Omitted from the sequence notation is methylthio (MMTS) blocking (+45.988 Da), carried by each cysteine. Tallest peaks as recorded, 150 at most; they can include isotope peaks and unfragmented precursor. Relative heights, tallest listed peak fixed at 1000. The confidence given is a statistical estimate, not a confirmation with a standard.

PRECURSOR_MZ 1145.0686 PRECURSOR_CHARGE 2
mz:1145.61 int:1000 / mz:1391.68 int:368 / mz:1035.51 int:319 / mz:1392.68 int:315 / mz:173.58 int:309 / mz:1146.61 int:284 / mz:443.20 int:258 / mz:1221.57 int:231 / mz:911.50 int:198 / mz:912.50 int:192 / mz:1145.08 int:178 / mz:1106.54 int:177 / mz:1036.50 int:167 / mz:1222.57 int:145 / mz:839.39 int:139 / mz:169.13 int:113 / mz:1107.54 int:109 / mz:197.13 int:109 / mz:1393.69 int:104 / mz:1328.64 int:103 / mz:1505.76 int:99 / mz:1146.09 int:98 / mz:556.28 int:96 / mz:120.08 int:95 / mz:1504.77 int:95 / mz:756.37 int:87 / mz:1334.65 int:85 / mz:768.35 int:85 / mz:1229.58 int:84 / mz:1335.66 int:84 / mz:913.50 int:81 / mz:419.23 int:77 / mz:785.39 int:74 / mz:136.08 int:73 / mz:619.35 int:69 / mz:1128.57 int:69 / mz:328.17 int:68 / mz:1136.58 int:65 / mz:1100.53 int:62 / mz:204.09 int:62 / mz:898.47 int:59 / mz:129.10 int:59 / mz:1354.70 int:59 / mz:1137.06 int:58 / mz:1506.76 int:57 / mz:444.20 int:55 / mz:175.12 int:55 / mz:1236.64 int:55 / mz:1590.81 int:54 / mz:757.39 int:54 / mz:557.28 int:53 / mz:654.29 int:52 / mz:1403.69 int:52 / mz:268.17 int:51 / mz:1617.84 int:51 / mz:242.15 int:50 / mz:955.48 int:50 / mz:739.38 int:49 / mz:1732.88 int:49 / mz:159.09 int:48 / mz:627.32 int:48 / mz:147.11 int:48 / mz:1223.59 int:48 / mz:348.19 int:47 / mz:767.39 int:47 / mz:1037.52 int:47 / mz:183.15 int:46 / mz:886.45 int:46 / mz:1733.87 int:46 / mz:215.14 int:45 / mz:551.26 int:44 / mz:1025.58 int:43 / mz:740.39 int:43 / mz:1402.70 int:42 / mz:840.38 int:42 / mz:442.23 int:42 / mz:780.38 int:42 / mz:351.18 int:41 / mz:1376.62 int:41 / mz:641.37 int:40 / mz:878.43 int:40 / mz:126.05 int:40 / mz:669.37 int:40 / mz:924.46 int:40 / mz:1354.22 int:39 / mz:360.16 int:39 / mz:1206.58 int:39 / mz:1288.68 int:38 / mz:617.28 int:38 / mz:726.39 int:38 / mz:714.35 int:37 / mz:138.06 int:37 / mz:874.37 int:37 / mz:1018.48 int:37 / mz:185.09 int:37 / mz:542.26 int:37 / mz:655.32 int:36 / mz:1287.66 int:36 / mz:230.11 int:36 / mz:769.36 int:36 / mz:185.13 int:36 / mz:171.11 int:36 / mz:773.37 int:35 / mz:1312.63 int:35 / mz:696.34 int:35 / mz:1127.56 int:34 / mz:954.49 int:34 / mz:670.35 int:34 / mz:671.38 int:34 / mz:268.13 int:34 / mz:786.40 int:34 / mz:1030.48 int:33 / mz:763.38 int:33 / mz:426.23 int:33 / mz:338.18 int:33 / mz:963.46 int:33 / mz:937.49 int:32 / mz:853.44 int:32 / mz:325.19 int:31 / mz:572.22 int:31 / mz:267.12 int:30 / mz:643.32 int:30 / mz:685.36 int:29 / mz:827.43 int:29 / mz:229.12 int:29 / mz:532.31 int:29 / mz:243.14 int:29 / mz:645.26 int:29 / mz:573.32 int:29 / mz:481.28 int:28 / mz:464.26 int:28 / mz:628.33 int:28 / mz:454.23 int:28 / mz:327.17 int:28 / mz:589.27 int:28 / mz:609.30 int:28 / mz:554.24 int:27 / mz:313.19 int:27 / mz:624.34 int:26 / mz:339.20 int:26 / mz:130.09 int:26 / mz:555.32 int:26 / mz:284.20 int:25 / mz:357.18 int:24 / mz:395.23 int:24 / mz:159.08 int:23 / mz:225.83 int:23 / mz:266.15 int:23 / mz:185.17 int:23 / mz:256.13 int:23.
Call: SAAPVMDLLGLDAPVACSIANSK - very high, 99%
Formula: C97H165N25O32S3
Calculated monoisotopic mass: 2288.1215 Da
Matched intensity: 42%
Bonds covered: 19 of 22
Taxon: Mus musculus
Assignments: 147.11 y1, 348.19 y3, 419.23 y4, 532.31 y5, 619.35 y6, 768.35 y7, 839.39 y8, 1035.51 y10, 1106.54 y11, 1221.57 y12, 1334.65 y13, 1391.68 y14, 696.34 y14^2, 1504.77 y15, 1617.84 y16, 1732.88 y17, 159.08 b2, 230.11 b3, 327.17 b4, 426.23 b5, 785.39 b8, 898.47 b9, 129.10 y1-H2O, 130.09 y1-NH3, 1018.48 y10-NH3, 654.29 b7-H2O, 767.39 b8-H2O, 937.49 b10-H2O, 1236.64 b13-H2O, 757.39 a8, 1136.58 p-NH3^2, 268.17 internal APV, 284.20 internal LLG, 328.17 internal PVM, 339.20 internal AAPV, 357.18 internal GLDA, 443.20 internal PVMD, 556.28 internal PVMDL, 617.28 internal PVACSI, 669.37 internal PVMDLL, 557.28 internal PVMDL iso1, 786.40 b8 iso1, 1036.50 y10 iso1, 1107.54 y11 iso1, 1222.57 y12 iso1, 1335.66 y13 iso1, 1392.68 y14 iso1, 1393.69 y14 iso2, 1505.76 y15 iso1, 1506.76 y15 iso2, 1733.87 y17 iso1

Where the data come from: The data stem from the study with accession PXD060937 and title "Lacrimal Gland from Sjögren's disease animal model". Organism of origin: Mus musculus. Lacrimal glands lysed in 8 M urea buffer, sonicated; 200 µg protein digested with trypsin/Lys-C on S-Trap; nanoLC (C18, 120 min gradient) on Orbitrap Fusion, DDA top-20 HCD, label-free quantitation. The digestion used trypsin. MS instrument: Orbitrap Fusion ETD | fragmentation: HCD.